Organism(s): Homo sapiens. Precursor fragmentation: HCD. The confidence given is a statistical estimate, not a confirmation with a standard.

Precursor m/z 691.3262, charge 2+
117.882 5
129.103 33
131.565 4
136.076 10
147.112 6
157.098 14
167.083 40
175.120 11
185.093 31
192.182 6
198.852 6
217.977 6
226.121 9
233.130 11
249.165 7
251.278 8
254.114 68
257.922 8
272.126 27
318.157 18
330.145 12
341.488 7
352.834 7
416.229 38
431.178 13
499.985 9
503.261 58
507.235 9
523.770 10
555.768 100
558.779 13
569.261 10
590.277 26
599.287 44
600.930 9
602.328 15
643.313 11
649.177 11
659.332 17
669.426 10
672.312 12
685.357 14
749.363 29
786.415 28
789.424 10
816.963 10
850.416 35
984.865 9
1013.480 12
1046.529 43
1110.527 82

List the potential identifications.
* PSSPYTM(ox)VSPSGR (confidence 0.99)

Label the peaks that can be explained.
175.120 y(1)+; 416.229 y(4)+; 503.261 y(5)+; 602.328 y(6)+; 749.363 y(7)+; 850.416 y(8)+; 1013.480 y(9)+; 1110.527 y(10)+; 555.768 y(10)++; 599.287 y(11)++; 185.093 b(2)+; 272.126 b(3)+; 786.415 y(8)-CH4SO+; 1046.529 y(10)-CH4SO+; 523.770 y(10)-CH4SO++; 590.277 y(11)-H2O++; 167.083 b(2)-H2O+; 254.114 b(3)-H2O+; 157.098 a(2)+; 659.332 p-CH4SO++; 136.076 immonium Y